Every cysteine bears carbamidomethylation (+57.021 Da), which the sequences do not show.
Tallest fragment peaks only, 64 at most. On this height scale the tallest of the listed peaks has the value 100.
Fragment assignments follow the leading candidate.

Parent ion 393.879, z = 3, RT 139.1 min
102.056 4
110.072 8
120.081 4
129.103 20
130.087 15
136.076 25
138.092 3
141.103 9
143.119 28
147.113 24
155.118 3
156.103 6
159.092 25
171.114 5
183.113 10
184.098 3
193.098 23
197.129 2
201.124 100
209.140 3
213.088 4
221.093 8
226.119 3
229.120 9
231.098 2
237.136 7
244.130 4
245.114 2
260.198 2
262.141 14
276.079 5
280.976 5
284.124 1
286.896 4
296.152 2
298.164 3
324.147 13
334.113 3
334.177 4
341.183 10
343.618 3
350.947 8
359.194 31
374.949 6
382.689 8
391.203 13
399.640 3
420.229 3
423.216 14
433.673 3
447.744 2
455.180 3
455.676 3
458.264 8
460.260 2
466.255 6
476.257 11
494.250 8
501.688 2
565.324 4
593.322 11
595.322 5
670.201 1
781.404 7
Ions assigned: {"a2": 201.124, "y3": 359.194, "int LG-CO": 143.119, "Imm-W": 159.092, "y1": 147.113, "y1-H2O": 129.103, "y1-NH3": 130.087, "y2": 262.141, "int WHV": 423.216, "y6^2": 391.203, "int WH": 324.147, "y8^2": 476.257, "y3-H2O": 341.183, "b2": 229.120, "Imm-H": 110.072, "y6-NH3^2": 382.689, "int GIWH": 494.250, "y4": 458.264, "y6": 781.404, "int HV": 237.136, "y5": 595.322, "int LG": 171.114, "y2-H2O": 244.130, "int PN(deam)": 213.088, "y5^2": 298.164, "int HV-CO": 209.140, "int VP": 197.129, "int WH-CO": 296.152, "y2-NH3": 245.114, "y7^2": 447.744}
Proposed sequence: DLGIWHVPN(deam)K - 99%
Elemental formula: C55H82N14O15 | Backbone bonds with an ion: 8 of 9 | Stretches of unproven order: D1-L2

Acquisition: Derived from Homo sapiens. The sample: material: colorectal tissue, microdissected cells (FFPE); clinical group: adenoma. The sample was digested using trypsin. MS2 fragmentation method: HCD.